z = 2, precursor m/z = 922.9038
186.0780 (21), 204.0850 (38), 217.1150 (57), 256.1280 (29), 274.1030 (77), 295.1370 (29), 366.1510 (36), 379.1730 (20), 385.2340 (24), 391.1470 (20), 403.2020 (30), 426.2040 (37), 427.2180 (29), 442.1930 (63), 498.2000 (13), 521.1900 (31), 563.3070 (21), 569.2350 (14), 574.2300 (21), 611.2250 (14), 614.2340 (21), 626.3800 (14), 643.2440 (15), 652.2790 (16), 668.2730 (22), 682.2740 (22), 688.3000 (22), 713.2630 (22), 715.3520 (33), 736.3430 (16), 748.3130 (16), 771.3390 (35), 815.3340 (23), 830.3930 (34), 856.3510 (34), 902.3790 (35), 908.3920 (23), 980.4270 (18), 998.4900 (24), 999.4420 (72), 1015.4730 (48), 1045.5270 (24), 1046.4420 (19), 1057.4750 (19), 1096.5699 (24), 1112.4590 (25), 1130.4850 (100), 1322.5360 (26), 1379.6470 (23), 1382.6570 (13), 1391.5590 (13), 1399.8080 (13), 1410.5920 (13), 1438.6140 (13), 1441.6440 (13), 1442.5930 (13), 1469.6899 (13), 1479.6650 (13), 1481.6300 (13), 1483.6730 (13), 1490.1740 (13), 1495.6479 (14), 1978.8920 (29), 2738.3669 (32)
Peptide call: MPESEGPSSLDPSQEGPT [90%]
Modified residues: none | Theoretical neutral mass: 1843.7782 Da | Precursor mass error: +8.1 ppm | Share of listed intensity explained: 28% | Cleavages seen: 7 of 17 | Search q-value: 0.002 | Order not shown by the fragments: M1-E5, G6-S8, P12-Q14, E15-G16, P17-T18
Ion assignments:
186.0780 (21) (?), 204.0850 (38) (?), 217.1150 (57) (y2), 256.1280 (29) (y3-H2O), 274.1030 (77) (?), 295.1370 (29) (?), 366.1510 (36) (?), 379.1730 (20) (?), 385.2340 (24) (?), 391.1470 (20) (?), 403.2020 (30) (y4), 426.2040 (37) (?), 427.2180 (29) (?), 442.1930 (63) (?), 498.2000 (13) (?), 521.1900 (31) (?), 563.3070 (21) (?), 569.2350 (14) (?), 574.2300 (21) (b5), 611.2250 (14) (?), 614.2340 (21) (?), 626.3800 (14) (?), 643.2440 (15) (?), 652.2790 (16) (?), 668.2730 (22) (?), 682.2740 (22) (?), 688.3000 (22) (?), 713.2630 (22) (?), 715.3520 (33) (y7), 736.3430 (16) (?), 748.3130 (16) (?), 771.3390 (35) (?), 815.3340 (23) (b8), 830.3930 (34) (y8), 856.3510 (34) (?), 902.3790 (35) (b9), 908.3920 (23) (?), 980.4270 (18) (?), 998.4900 (24) (?), 999.4420 (72) (?), 1015.4730 (48) (b10), 1045.5270 (24) (?), 1046.4420 (19) (?), 1057.4750 (19) (?), 1096.5699 (24) (?), 1112.4590 (25) (b11-H2O), 1130.4850 (100) (b11), 1322.5360 (26) (?), 1379.6470 (23) (?), 1382.6570 (13) (y14-H2O), 1391.5590 (13) (?), 1399.8080 (13) (?), 1410.5920 (13) (?), 1438.6140 (13) (?), 1441.6440 (13) (?), 1442.5930 (13) (b14), 1469.6899 (13) (y15-H2O), 1479.6650 (13) (?), 1481.6300 (13) (?), 1483.6730 (13) (?), 1490.1740 (13) (?), 1495.6479 (14) (?), 1978.8920 (29) (?), 2738.3669 (32) (?)

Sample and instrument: The analysed material came from Homo sapiens. Sample conditions: run type: fraction series; strain: IHW09093; material: HLA-homozygous B lymphoblastoid cells; medium: RPMI with 15% fetal bovine serum and sodium pyruvate; extract: HLA-DQ-bound peptides (SPVL3 antibody affinity eluate); fraction: RP-HPLC fraction 19. Protease digestion: not performed. The data come from TripleTOF 5600.